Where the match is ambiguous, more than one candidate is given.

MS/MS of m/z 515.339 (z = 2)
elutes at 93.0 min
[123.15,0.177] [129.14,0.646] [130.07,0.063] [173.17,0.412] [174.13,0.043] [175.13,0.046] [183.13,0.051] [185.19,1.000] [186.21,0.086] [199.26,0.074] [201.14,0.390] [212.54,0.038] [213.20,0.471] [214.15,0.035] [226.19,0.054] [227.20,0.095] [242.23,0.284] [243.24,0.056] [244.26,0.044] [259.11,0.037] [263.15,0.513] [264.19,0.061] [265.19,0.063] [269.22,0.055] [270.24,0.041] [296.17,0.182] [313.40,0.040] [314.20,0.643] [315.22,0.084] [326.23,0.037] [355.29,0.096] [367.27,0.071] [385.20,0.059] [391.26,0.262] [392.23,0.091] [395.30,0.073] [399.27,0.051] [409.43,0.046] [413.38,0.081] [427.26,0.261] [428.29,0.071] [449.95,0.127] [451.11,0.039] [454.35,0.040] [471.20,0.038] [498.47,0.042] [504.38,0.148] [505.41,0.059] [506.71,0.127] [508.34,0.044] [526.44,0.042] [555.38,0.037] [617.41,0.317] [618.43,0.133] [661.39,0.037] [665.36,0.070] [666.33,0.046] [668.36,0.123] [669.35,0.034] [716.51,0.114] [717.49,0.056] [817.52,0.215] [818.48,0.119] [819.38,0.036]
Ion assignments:
m/z 185.19: a2
m/z 213.20: b2
m/z 263.15: y2
m/z 296.17: b3-H2O
m/z 314.20: b3
m/z 391.26: y3
m/z 392.23: y3 iso1
m/z 395.30: b4-H2O
m/z 413.38: b4
m/z 449.95: y8-H2O 2+
m/z 504.38: y4
m/z 505.41: y4 iso1
m/z 508.34: b5-H2O
m/z 526.44: b5
m/z 617.41: y5
m/z 618.43: y5 iso1
m/z 716.51: y6
m/z 717.49: y6 iso1
m/z 817.52: y7
m/z 818.48: y7 iso1
Best hit: LVTVIIKPF
Match probability: 0.99
Modifications: none; Elemental formula: C52H88N10O11; Calculated mass: 1028.6634 Da; Backbone bonds with an ion: 6 of 8; Neutral mass: 1028.663 Da

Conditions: Protease for the digest: trypsin. Spectra were recorded on Orbitrap Fusion using HCD fragmentation. Expect fragment mass errors of up to 0.5 m/z.